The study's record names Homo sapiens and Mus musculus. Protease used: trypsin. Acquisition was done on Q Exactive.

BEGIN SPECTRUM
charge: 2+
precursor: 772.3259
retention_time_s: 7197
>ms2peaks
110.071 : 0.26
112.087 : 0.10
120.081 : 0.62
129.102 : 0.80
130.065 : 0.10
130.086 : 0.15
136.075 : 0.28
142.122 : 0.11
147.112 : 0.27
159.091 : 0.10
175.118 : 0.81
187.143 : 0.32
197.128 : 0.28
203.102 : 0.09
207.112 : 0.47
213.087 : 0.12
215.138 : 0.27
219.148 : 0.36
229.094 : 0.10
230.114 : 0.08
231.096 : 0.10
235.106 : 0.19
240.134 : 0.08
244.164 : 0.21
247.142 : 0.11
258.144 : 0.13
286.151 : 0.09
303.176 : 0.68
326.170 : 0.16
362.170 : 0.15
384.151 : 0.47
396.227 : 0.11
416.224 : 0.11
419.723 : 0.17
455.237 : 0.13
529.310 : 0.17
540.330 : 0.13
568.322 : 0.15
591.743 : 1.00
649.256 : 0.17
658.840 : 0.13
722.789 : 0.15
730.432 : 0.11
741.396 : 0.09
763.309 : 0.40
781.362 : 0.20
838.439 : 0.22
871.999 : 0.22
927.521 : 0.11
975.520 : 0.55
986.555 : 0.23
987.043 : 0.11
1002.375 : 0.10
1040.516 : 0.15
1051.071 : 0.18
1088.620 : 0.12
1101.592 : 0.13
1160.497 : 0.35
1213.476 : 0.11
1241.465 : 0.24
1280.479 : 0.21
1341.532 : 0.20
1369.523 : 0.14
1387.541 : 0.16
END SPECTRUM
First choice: VFDYSEYWEGAR with a sodium ion in place of a proton (+21.982 Da); the site is not settled, probability 0.90
Observed mass: 1542.637 Da
Assignments: 112.087 (imm(R-NH3)), 120.081 (imm(F)), 136.075 (imm(Y)), 159.091 (imm(W)), 175.118 (y1), 219.148 (a2), 247.142 (b2), 286.151 (y3-NH3), 303.176 (y3), 384.151 (b3), 649.256 (y10^2), 722.789 (y11^2), 781.362 (y6), 1160.497 (y9), 1213.476 (a9), 1241.465 (b9), 1280.479 (b10-H2O), 1341.532 (a11), 1369.523 (b11)